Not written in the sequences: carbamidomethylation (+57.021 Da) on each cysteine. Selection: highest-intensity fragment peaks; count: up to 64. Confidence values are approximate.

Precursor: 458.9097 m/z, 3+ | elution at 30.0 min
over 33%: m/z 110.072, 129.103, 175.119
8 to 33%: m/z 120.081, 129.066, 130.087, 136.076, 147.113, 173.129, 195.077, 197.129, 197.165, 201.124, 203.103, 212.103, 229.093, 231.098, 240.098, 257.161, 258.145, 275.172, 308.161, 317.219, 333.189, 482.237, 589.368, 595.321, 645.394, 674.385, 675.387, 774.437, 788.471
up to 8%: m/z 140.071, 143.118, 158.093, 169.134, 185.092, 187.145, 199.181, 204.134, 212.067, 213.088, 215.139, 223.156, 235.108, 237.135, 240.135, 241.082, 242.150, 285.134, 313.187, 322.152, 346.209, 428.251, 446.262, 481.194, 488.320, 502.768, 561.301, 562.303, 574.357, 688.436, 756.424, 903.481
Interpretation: EQLTEEAKEGIK, probability 99%
Modifications: none
Elemental formula: C58H99N15O23
Theoretical neutral mass: 1373.7038 Da
Bonds covered: 8 of 11
Precursor neutral mass: 1373.707 Da
Peak identities: 147.113 is y1, 317.219 is y3, 446.262 is y4, 574.357 is y5, 645.394 is y6, 774.437 is y7, 903.481 is y8, 502.768 is y9^2+, 129.103 is y1-H2O, 130.087 is y1-NH3, 428.251 is y4-H2O, 756.424 is y7-H2O, 240.098 is b2-H2O, 241.082 is b2-NH3

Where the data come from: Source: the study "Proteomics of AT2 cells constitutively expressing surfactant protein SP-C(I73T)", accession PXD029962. The biological material was derived from Mus musculus. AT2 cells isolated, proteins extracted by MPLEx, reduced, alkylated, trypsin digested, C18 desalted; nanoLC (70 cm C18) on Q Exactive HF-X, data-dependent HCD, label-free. Experimental condition: strain: C57BL/6J; material: isolated lung alveolar type 2 cells; genotype: Sftpc I73T knock-in (I73T/CreERT). Digested with trypsin. The fragments were produced by HCD.